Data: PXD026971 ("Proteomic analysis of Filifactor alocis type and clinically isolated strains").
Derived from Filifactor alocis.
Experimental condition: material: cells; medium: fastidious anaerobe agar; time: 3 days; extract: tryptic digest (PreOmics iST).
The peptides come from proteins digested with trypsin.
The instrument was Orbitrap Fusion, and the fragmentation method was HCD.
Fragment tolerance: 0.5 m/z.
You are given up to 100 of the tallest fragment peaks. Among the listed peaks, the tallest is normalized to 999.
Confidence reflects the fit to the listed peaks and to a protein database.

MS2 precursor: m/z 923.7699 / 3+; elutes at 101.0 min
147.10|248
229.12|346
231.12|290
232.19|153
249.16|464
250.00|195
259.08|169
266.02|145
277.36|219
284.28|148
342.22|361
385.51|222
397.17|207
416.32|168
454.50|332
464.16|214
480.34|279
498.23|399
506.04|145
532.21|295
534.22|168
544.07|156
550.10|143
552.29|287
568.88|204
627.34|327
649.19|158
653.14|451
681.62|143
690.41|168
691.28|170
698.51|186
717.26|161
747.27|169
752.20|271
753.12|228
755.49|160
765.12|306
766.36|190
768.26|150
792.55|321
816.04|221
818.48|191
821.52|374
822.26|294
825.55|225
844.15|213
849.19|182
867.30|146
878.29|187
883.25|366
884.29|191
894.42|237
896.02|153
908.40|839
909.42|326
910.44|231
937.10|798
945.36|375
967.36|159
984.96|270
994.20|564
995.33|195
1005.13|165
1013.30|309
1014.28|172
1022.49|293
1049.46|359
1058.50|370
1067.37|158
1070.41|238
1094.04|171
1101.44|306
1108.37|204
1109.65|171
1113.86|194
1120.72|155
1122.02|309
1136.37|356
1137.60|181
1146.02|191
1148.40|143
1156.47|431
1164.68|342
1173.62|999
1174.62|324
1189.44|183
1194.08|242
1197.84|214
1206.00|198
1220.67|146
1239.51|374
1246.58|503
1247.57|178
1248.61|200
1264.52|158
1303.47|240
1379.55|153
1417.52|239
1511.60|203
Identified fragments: 147.10 y1+; 249.16 a2+; 259.08 b2-H2O+; 266.02 y2-H2O+; 284.28 y2+; 498.23 y4+; 550.10 b5-H2O+; 568.88 y10++; 627.34 y5+; 690.41 y12++; 878.29 b8-H2O+; 908.40 y8+; 909.42 y8+ M+1; 937.10 y16++; 994.20 y17++; 1022.49 y9+; 1058.50 y18++; 1101.44 y19++; 1136.37 b20++ or y10+; 1173.62 y21++; 1264.52 y11+; 1379.55 y12+
Likeliest peptide: EFFGSSQLSQ[Deamidated]FMDQNNPLAELTHK (low) or EFFGSSQLSQFMDQNNPLAELTHK selected as M+1 (very low) or EFFGSSQ[Deamidated]LSQFMDQNNPLAELTHK (very low) or EFFGSSQLSQFMDQN[Deamidated]NPLAELTHK (very low)
Neutral mass: 2768.288 Da